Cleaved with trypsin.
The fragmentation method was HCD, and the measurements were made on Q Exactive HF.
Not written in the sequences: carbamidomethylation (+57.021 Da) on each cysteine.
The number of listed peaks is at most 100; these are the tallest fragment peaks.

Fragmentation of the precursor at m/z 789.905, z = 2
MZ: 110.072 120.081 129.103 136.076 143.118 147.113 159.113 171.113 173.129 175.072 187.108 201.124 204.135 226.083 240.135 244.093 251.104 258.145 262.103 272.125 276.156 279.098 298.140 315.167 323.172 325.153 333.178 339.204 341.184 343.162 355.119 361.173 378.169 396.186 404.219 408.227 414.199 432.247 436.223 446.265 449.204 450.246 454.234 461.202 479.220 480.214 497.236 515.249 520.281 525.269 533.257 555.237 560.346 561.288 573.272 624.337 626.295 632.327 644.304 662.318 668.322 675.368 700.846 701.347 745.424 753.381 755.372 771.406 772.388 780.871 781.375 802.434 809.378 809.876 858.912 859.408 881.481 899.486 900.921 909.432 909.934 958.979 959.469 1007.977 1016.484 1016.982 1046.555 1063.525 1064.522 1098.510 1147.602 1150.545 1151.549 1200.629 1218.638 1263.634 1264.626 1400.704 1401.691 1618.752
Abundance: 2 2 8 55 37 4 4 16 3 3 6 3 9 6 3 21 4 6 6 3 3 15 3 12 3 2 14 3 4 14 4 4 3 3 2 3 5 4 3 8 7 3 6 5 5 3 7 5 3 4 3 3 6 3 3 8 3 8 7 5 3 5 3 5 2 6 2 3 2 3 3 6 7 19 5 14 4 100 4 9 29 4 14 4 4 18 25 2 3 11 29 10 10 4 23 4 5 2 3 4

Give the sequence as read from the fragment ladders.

Precursor neutral mass is 1577.795 Da (m/z 789.905, charge state 2+).

y series (read from the C-terminus; start 19.018, water plus a proton):
y1 147.113: +128.095 = K
y2 276.156: +129.043 = E
y4 446.265: +170.109 = a gap that could be A + V, or G + L/I
y5 561.288: +115.023 = D
y6 632.327: +71.039 = A
y8 802.434: +170.107 = a gap that could be A + V, or G + L/I
y9 899.486: +97.052 = P
y10 1046.555: +147.069 = F
y11 1147.602: +101.047 = T
y12 1218.638: +71.036 = A
Beyond the last y ion, up to the whole peptide (MH+): 360.16 = residues not identified by this step

Series: b; read from: N-terminus; start: a proton (1.007):
b2 175.072: +174.065 = a gap consistent with S + S
b3 262.103: +87.031 = S
b4 361.173: +99.070 = V
b6 533.257: +172.084 = a gap that could be A + T

Reading, N- to C-terminus: [174.065 Da]SVATFP[170.107 Da]AD[170.109 Da]EK (unresolved stretches are given as masses).

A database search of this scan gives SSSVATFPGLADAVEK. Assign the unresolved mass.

174.065: SS, 174.064 by calculation
170.107: GL, 170.106 by calculation
170.109: AV, 170.106 by calculation
Its calculated mass is 1577.794 Da, and the precursor gives 1577.795.

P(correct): 99%
Matched peaks: 147.11 [y1], 276.16 [y2], 446.27 [y4], 561.29 [y5], 632.33 [y6], 802.43 [y8], 899.49 [y9], 450.25 [y9 2+], 1046.56 [y10], 1147.60 [y11], 1218.64 [y12], 175.07 [b2], 262.10 [b3], 361.17 [b4], 533.26 [b6], 129.10 [y1-H2O], 258.15 [y2-H2O], 881.48 [y9-H2O], 1200.63 [y12-H2O], 244.09 [b3-H2O], 343.16 [b4-H2O], 414.20 [b5-H2O], 515.25 [b6-H2O], 662.32 [b7-H2O], 333.18 [a4], 339.20 [int(PGLA)], 525.27 [int(PGLADA)], 120.08 [immonium F]